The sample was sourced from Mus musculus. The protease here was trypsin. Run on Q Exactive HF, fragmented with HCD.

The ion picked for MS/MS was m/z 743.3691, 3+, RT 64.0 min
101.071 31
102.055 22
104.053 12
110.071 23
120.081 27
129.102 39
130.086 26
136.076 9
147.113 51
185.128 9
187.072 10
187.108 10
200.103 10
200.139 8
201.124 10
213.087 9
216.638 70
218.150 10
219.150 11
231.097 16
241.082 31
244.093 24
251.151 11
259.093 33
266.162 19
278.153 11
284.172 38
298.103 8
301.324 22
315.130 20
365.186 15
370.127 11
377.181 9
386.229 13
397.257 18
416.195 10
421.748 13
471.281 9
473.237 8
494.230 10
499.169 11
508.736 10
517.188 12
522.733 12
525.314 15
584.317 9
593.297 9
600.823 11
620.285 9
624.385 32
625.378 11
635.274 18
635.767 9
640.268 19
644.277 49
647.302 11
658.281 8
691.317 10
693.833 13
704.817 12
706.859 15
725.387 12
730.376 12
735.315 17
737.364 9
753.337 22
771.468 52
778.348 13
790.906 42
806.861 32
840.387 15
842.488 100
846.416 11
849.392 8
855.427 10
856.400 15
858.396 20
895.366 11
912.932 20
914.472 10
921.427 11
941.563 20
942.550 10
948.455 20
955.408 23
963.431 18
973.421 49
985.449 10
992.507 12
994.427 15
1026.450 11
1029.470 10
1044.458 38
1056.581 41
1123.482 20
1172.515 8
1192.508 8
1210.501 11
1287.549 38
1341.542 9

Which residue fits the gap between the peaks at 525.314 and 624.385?
For a gap of 99.071, the match is valine (V), with residue mass 99.068.

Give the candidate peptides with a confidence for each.
EEQRDLSDAQDVAFVQLHK, 99%

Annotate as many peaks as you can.
imm. Q 101.071; a(1) 102.055; imm. H 110.071; imm. F 120.081; y(1)-H2O 129.102; y(1)-NH3 130.086; y(1) 147.113; internal DA 187.072; internal AQ 200.103; internal LS 201.124; a(2) 231.097; b(2)-H2O 241.082; internal QD 244.093; internal LH 251.151; b(2) 259.093; y(2)-H2O 266.162; y(2) 284.172; internal DAQ 315.130; b(3)-NH3 370.127; b(6)-H2O 2+ 377.181; y(6) 2+ 386.229; y(3) 397.257; y(7) 2+ 421.748; y(8) 2+ 471.281; b(9) 2+ 522.733; y(4) 525.314; y(10)-NH3 2+ 584.317; y(5) 624.385; b(11)-H2O 2+ 635.274; b(11)-NH3 2+ 635.767; b(5)-H2O 640.268; b(11) 2+ 644.277; b(5) 658.281; precursor-H2O 3+ 737.364; b(7)-H2O 840.387; y(7) 842.488; b(7) 858.396; y(8) 941.563; b(8)-H2O 955.408; b(8) 973.421; b(9)-H2O 1026.450; b(9) 1044.458; y(9) 1056.581; b(10) 1172.515; b(11) 1287.549

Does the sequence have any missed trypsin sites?
Count: 1. Location: after R4.

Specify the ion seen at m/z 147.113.
Identity of m/z 147.113: y(1) - the last residue (K), charge 1+.